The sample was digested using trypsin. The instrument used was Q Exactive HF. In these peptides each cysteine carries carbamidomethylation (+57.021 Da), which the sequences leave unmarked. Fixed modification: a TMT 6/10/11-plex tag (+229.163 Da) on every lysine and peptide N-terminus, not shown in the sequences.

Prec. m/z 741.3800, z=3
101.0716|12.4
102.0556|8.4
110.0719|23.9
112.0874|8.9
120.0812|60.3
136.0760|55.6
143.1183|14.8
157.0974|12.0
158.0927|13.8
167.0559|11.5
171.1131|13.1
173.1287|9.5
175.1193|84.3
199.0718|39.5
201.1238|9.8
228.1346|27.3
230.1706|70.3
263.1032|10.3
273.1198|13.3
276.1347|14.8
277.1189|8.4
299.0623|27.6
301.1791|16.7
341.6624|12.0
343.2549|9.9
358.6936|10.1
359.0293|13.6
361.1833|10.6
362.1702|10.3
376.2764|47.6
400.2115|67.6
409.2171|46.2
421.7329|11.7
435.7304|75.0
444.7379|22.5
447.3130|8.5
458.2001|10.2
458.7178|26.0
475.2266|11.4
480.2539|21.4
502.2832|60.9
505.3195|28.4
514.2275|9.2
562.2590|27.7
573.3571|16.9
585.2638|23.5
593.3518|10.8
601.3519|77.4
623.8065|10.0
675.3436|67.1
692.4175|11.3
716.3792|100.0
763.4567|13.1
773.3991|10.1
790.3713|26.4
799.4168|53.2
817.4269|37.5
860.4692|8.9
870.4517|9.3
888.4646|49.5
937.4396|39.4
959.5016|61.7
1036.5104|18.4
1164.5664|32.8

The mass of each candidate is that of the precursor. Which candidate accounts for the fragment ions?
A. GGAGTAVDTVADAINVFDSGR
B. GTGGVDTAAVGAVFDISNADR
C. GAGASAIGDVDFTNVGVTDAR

Answer: B
For the b and y ions, the match counts are 3 for A, 15 for B and 2 for C.

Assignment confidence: firm
What each peak is: b6 716.3792, y1 175.1193, b5 601.3519, whole tag 230.1706, y6 675.3436, b9 959.5016, b4 502.2832, Imm-F 120.0812, b7-H2O 799.4168, b8 888.4646, y8 937.4396, b7 817.4269, y11 1164.5664, y5 562.2590, internal AVG 228.1346, y7 790.3713, y9 1036.5104, a5 573.3571, internal AV-CO 143.1183, y1-NH3 158.0927, y2-NH3 273.1198, internal AV 171.1131, internal GV 157.0974, y4 475.2266, y3 361.1833, internal VFD 362.1702, internal FD 263.1032, y4-NH3 458.2001, y12-NH3^2+ 623.8065, internal IS 201.1238, internal IS-CO 173.1287, b8-H2O 870.4517, Imm-R-NH3 112.0874, a8 860.4692